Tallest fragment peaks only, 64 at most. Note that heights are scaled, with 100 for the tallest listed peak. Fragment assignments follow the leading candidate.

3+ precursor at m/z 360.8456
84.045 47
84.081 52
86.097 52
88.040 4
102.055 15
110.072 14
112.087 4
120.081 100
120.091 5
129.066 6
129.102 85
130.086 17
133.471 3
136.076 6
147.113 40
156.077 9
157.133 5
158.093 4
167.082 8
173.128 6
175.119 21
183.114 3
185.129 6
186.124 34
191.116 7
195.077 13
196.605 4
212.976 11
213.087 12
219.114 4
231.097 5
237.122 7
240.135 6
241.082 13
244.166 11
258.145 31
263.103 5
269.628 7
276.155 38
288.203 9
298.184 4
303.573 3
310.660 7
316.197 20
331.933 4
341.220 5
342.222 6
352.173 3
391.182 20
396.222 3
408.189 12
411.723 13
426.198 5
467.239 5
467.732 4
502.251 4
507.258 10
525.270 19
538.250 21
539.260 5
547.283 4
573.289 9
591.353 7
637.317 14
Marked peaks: {"imm F": 120.08, "y1-H2O+": 129.10, "imm K-NH3": 84.08, "imm E-H2O": 84.05, "y1+": 147.11, "y2+": 276.16, "y2-H2O+": 258.15, "y4+": 538.25, "y3+": 391.18, "b5-H2O+": 525.27, "y1-NH3+": 130.09, "a1+": 102.06, "y5+": 637.32, "b2-H2O+": 241.08, "y7++": 411.72, "y4++": 269.63, "b4-H2O+": 426.20, "a2+": 231.10, "y8-H2O++": 467.24, "y8-NH3++": 467.73, "imm D": 88.04}
Peptide matches: {"EEGKVFDEK": "99%"}
Chemical formula: C47H73N11O18; Backbone bonds with an ion: 6 of 8; From protein: Heme-binding protein 2 (HEBP2, A0AAA9TLP0); Residues: 213-221

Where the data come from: Source species: Bos taurus. Experimental condition: strain: German Holstein; material: kidney cortex and medulla; medium: total mixed ration, 15% crude protein. Peptides were produced with trypsin as the protease. Acquisition instrument: Q Exactive HF.